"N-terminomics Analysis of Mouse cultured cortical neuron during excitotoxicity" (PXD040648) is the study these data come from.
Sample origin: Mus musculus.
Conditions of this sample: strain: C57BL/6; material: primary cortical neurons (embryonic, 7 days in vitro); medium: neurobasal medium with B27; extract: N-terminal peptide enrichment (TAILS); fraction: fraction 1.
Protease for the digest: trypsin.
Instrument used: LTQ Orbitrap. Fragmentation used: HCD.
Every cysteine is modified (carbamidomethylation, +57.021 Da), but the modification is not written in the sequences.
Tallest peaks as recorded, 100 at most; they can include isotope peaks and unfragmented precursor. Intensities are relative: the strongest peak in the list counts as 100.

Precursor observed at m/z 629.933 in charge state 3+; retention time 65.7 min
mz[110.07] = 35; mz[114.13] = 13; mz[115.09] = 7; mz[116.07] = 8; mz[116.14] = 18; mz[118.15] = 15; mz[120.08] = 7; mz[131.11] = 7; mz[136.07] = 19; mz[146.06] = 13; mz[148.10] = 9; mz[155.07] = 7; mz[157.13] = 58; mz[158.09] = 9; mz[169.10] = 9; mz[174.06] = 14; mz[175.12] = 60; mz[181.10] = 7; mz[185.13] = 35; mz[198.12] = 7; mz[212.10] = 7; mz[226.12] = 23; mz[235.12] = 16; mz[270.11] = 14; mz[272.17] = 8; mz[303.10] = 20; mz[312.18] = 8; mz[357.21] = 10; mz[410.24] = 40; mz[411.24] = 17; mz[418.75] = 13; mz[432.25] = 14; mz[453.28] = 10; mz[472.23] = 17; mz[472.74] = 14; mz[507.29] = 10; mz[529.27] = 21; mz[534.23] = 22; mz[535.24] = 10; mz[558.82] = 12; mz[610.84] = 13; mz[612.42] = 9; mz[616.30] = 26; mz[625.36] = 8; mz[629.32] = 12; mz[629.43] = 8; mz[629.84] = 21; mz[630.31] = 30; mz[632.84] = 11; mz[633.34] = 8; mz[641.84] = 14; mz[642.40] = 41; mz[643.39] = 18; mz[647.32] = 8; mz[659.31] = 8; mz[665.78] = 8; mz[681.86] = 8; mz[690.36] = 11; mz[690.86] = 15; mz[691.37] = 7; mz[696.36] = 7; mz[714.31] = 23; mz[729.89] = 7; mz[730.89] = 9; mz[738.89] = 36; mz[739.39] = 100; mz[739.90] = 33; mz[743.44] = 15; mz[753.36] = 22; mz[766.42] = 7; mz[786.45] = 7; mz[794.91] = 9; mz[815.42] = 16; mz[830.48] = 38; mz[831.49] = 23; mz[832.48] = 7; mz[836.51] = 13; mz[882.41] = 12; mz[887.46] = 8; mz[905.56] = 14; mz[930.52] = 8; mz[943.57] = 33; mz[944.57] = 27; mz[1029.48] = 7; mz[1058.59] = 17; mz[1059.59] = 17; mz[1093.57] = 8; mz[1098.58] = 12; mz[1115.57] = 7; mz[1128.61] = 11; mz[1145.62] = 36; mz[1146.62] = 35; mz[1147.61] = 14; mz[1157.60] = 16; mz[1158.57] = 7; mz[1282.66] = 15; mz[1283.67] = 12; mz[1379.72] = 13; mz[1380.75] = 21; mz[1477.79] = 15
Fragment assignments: y1 = 175.12, y4 = 529.27, y5 = 616.30, y6 = 753.36, y7 = 882.41, y8 = 1029.48, y11++ = 665.78, y12++ = 714.31, b1 = 174.06, b2 = 303.10, y1-NH3 = 158.09, a1 = 146.06, immonium H = 110.07, immonium F = 120.08
Interpretation: [Acetyl]-MEASPGDEFEHSPQER, 99%
PTMs: acetylation on the N-terminus; From protein: Zinc finger protein 48 (Znf48, Q3US17); Location: 1-16; Order taken from the database: A3-S4, G6-E8, P13-E15